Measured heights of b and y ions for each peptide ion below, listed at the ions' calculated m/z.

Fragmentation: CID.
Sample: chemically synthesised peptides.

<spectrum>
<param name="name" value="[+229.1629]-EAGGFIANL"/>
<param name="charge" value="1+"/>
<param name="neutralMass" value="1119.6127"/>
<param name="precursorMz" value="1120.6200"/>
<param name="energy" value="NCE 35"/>
<peak_mz>359.213 430.250 487.271 544.293 691.377 762.414 804.445 875.482 989.525</peak_mz>
<intensity>0.080 0.110 0.090 0.240 0.880 0.030 1.000 0.800 0.750</intensity>
<ann>"b1" "b2" "b3" "b4" "y7" "y8" "b6" "b7" "b8"</ann>
</spectrum>

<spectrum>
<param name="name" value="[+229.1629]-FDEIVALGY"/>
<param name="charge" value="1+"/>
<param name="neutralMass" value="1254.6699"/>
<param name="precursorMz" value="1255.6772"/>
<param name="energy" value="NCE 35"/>
<peak_mz>492.266 621.308 734.392 833.461 904.498 1017.582 1074.603</peak_mz>
<intensity>0.160 0.240 0.330 0.560 0.980 1.000 0.400</intensity>
<ann>"b2" "b3" "b4" "b5" "b6" "b7" "b8"</ann>
</spectrum>

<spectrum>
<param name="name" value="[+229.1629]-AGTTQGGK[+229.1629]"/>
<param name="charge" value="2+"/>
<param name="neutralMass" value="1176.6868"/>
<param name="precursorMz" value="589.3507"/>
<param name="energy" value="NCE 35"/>
<peak_mz>301.207 358.229 376.276 433.297 459.276 490.319 560.324 618.377 688.383 719.425 745.404 802.426 820.473 877.494</peak_mz>
<intensity>0.616 0.616 0.462 0.154 0.846 0.923 0.308 0.308 0.616 0.769 0.231 0.692 0.616 1.000</intensity>
<ann>"b1" "b2" "y1" "y2" "b3" "y3" "b4" "y4" "b5" "y5" "b6" "b7" "y6" "y7"</ann>
</spectrum>

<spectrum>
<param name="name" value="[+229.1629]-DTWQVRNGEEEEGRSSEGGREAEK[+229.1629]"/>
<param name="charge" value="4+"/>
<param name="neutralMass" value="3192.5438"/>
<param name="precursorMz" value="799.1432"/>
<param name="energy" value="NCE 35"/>
<peak_mz>345.197 376.276 446.245 459.764 488.275 497.929 505.318 508.280 540.943 565.301 576.355 583.957 593.812 596.312 626.971 632.324 639.308 639.828 658.333 668.319 669.985 688.993 697.329 705.398 722.855 727.007 740.344 746.389 759.351 760.383 778.358 779.041 787.376 810.911 812.063 830.392 851.897 854.750 859.451 861.499 873.406 875.432 897.085 916.776 918.521 939.953 950.459 958.458 975.542 1001.974 1004.474 1015.552 1045.490 1090.007 1110.012 1138.522 1168.057 1278.649 1315.659 1444.702 1573.744 1702.787</peak_mz>
<intensity>0.192 0.269 0.077 0.038 1.000 0.500 0.115 0.077 0.346 0.077 0.231 0.423 0.038 0.115 0.500 0.115 0.154 0.423 0.269 0.077 0.077 0.154 0.115 0.385 0.346 0.115 0.192 0.539 0.115 0.346 0.731 0.115 0.539 0.346 0.077 0.346 0.385 0.038 0.115 0.077 0.231 0.231 0.115 0.077 0.077 0.577 0.539 0.077 0.154 0.423 0.077 0.077 0.115 0.077 0.461 0.038 0.038 0.038 0.115 0.077 0.038 0.038</intensity>
<ann>"b1" "y1" "b2" "y6^2" "y7^2" "y12^3" "y2" "b6^2" "y13^3" "b7^2" "y3" "y14^3" "b8^2" "y9^2" "y15^3" "b3" "b14^3" "y10^2" "b9^2" "b15^3" "y16^3" "y17^3" "b16^3" "y4" "b10^2" "y18^3" "b17^3" "y12^2" "b18^3" "b4" "b19^3" "y19^3" "b11^2" "y13^2" "y20^3" "b20^3" "b12^2" "y21^3" "b5" "y5" "b21^3" "y14^2" "b22^3" "y22^3" "y6" "y15^2" "y23^3" "b14^2" "y7" "b15^2" "y16^2" "b6" "b16^2" "y18^2" "b17^2" "b18^2" "y19^2" "y10" "b9" "b10" "b11" "b12"</ann>
</spectrum>

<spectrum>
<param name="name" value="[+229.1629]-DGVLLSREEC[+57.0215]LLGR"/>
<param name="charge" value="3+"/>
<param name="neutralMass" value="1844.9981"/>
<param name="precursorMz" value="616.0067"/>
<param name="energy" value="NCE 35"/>
<peak_mz>175.119 229.658 232.140 345.224 374.195 402.219 458.309 485.798 501.287 516.766 550.319 560.282 618.339 673.366 694.856 722.901 727.455 747.382 751.398 807.940 814.487 836.451 876.424 970.588 1345.726</peak_mz>
<intensity>0.032 0.021 0.085 0.351 0.032 0.085 0.149 0.372 0.776 0.074 0.542 0.128 0.032 0.138 0.638 0.074 0.575 0.255 1.000 0.713 0.149 0.819 0.319 0.011 0.011</intensity>
<ann>"y1" "y4^2" "y2" "y3" "y6^2" "b2" "y4" "b7^2" "b3" "y8^2" "b8^2" "y9^2" "y5" "y11^2" "b10^2" "y12^2" "b5" "y6" "b11^2" "b12^2" "b6" "b13^2" "y7" "b7" "y11"</ann>
</spectrum>

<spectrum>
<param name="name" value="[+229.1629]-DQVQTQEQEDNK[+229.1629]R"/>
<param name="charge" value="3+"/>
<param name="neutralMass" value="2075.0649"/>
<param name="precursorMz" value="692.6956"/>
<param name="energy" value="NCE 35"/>
<peak_mz>266.692 323.714 345.197 381.227 445.748 473.256 509.778 532.377 572.324 574.299 638.328 646.420 700.383 752.881 761.447 801.430 802.416 866.445 890.489 929.489 951.484 1018.548 1058.532 1147.590 1186.590 1275.649 1315.633 1376.697 1430.660 1504.755 1544.703</peak_mz>
<intensity>0.022 1.000 0.315 0.225 0.090 0.371 0.584 0.034 0.360 0.135 0.382 0.214 0.292 0.214 0.056 0.157 0.225 0.292 0.034 0.135 0.438 0.067 0.337 0.045 0.045 0.034 0.090 0.022 0.393 0.011 0.022</intensity>
<ann>"y2^2" "y3^2" "b1" "y4^2" "y5^2" "b2" "y6^2" "y2" "b3" "y7^2" "y8^2" "y3" "b4" "y10^2" "y4" "b5" "y11^2" "y12^2" "y5" "b6" "b12^2" "y6" "b7" "y7" "b8" "y8" "b9" "y9" "b10" "y10" "b11"</ann>
</spectrum>

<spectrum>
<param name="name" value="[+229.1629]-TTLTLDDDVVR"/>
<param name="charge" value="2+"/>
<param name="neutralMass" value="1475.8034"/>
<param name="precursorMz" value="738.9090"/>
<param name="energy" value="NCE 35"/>
<peak_mz>274.187 302.158 331.218 373.256 416.214 432.266 466.738 488.283 523.280 545.350 573.804 603.310 646.397 718.337 759.481 831.421 874.508 932.468 989.535 1045.552 1104.562 1146.600 1203.631 1302.699</peak_mz>
<intensity>0.031 0.109 0.172 0.641 0.047 0.078 0.047 0.672 0.031 0.297 0.156 1.000 0.328 0.375 0.203 0.156 0.891 0.281 0.750 0.078 0.781 0.250 0.281 0.234</intensity>
<ann>"y2" "y5^2" "b1" "y3" "y7^2" "b2" "y8^2" "y4" "y9^2" "b3" "y10^2" "y5" "b4" "y6" "b5" "y7" "b6" "y8" "b7" "y9" "b8" "y10" "b9" "b10"</ann>
</spectrum>

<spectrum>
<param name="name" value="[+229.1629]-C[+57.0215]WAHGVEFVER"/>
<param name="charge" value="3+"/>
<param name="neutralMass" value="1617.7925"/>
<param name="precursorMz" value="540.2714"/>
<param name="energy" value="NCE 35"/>
<peak_mz>175.119 275.653 304.162 390.201 392.692 403.230 418.219 421.202 470.737 486.749 522.267 535.258 550.298 576.280 608.792 615.307 647.317 658.326 679.341 722.848 778.409 784.376 835.431 841.398 972.490</peak_mz>
<intensity>0.080 0.010 0.020 0.040 0.670 0.070 0.020 0.830 0.400 0.430 0.120 0.020 0.270 0.150 0.240 0.030 0.950 0.110 0.550 0.200 0.260 0.080 1.000 0.020 0.090</intensity>
<ann>"y1" "y4^2" "y2" "b1" "b4^2" "y3" "y7^2" "b5^2" "b6^2" "y8^2" "y9^2" "b7^2" "y4" "b2" "b8^2" "y10^2" "b3" "b9^2" "y5" "b10^2" "y6" "b4" "y7" "b5" "y8"</ann>
</spectrum>

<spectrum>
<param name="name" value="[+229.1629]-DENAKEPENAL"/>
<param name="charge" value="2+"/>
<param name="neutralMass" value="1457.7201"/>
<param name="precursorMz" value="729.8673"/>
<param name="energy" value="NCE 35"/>
<peak_mz>317.182 345.197 394.211 400.711 436.230 446.225 458.732 474.240 493.251 507.259 543.277 557.772 571.780 588.283 628.801 659.320 664.320 672.320 787.415 800.415 871.452 916.457 985.495 1013.510 1114.537 1142.553</peak_mz>
<intensity>0.030 0.140 0.040 0.010 0.010 0.050 0.070 0.110 0.010 0.060 0.740 0.060 0.360 0.160 0.120 0.510 0.490 0.150 0.620 0.060 0.030 1.000 0.050 0.040 0.050 0.050</intensity>
<ann>"y3" "b1" "b5^2" "y7^2" "y8^2" "y4" "b6^2" "b2" "y9^2" "b7^2" "y5" "y10^2" "b8^2" "b3" "b9^2" "b4" "b10^2" "y6" "b5" "y7" "y8" "b6" "y9" "b7" "y10" "b8"</ann>
</spectrum>